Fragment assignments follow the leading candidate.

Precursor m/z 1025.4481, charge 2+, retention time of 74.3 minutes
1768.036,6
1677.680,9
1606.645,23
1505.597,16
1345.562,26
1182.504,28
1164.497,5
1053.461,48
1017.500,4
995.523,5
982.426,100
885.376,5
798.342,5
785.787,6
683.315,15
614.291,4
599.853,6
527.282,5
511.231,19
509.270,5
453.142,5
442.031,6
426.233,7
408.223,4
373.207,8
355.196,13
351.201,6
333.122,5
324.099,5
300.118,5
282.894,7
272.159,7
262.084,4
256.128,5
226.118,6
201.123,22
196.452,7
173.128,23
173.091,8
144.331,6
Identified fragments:
ion	m/z
y3 +GFK	351.201
y4 +C(cam)	511.231
y6 +TA	683.315
y7 +D	798.342
y8 +S	885.376
y9 +P	982.426
y10 +A	1053.461
y11 +E	1182.504
y12 +Y	1345.562
y13 +C(cam)	1505.597
y14 +T	1606.645
y15 +A	1677.680
b2 +SI	201.123
b3 +A	272.159
b4 +T	373.207
y11-H2O	1164.497
b4-H2O	355.196
b5-H2O	426.233
b6-H2O	527.282
a2	173.128
internal-AT	173.091
internal-APS	256.128
internal-TC(cam)	262.084
internal-PSD	300.118
internal-C(cam)Y	324.099
internal-ATC(cam)	333.122
internal-C(cam)YE	453.142
Candidate: SIATATC(cam)YEAPSDTAC(cam)GFK (firm)
PTMs: carbamidomethylation on C7 and carbamidomethylation on C16
Formula: C86H132N22O32S2
Theoretical neutral mass: 2048.8819 Da
Matched intensity: 86%
Protein's organism: Sparus aurata
Observed mass: 2048.882 Da
Order taken from the database: S1-I2, T14-A15, G17-K19

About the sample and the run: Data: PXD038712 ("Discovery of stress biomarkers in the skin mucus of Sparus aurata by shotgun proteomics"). Sample species: Sparus aurata. Sample details: material: skin mucus; treatment: repeated net-handling. The digest was prepared with trypsin. The experiment used Q Exactive as its mass spectrometer.